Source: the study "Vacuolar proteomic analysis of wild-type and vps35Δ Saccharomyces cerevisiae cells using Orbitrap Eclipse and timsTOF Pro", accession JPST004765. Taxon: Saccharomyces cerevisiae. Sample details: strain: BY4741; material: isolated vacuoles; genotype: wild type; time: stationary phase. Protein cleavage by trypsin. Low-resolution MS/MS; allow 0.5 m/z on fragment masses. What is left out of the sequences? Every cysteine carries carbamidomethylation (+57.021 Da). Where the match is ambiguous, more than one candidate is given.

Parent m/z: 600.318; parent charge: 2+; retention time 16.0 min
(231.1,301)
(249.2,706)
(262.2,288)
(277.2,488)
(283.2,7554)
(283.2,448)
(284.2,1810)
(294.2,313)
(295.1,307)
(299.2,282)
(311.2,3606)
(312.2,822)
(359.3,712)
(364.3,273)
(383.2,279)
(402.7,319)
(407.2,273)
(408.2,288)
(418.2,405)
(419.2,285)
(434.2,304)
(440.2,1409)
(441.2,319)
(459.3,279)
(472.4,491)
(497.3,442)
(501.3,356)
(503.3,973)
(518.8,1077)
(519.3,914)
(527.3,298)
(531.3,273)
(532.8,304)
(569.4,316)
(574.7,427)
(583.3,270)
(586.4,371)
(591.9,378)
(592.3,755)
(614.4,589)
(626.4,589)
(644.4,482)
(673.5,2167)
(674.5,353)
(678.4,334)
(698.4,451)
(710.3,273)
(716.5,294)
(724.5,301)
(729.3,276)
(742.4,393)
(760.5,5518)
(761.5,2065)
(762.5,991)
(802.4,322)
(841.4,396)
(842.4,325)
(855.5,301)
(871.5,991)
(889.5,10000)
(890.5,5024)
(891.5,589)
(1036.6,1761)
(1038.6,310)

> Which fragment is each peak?
y3 at 359.3, y4 at 472.4, y5 at 586.4, y6 at 673.5, y7 at 760.5, y8 at 889.5, y9 at 1036.6, y9^2 at 518.8, b2 at 311.2, b3 at 440.2, b4 at 527.3, b5 at 614.4, b7 at 841.4, y5-17 at 569.4, y7-18 at 742.4, y8-18 at 871.5, b6-18 at 710.3, a2 at 283.2, b3 iso1 at 441.2, y6 iso1 at 674.5, y7 iso1 at 761.5, y8 iso1 at 890.5

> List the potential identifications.
YFESSNILVK 99%